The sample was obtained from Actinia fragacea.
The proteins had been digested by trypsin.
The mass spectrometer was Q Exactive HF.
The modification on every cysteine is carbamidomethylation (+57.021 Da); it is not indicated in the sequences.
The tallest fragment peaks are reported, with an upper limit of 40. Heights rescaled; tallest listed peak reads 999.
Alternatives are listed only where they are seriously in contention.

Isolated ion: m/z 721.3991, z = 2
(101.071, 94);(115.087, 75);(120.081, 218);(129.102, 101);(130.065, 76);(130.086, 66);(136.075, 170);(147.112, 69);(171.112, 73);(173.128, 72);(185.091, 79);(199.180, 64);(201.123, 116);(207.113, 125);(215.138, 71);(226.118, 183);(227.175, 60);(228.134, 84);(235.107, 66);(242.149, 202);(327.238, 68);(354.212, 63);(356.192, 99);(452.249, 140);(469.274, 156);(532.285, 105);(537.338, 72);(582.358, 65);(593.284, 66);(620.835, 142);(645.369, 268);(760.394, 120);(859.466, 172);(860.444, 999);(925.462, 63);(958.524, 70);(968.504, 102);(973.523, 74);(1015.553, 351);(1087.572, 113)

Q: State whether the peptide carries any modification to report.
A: None.

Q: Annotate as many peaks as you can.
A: y9 860.444 | b3 242.149 | b5 469.274 | b5-NH3 452.249 | y11 1087.572 | y1-H2O 129.102 | internal GAIN 356.192 | y10 973.523 | b2 171.112 | y1 147.112 | y6 593.284 | y1-NH3 130.086 | b6 582.358

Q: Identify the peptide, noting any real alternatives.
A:
1. IGAINIPGLSTGSNK (fairly high)

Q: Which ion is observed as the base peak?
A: The m/z 860.444 peak is y9, meaning the last 9 residues (PGLSTGSNK), charge 1+.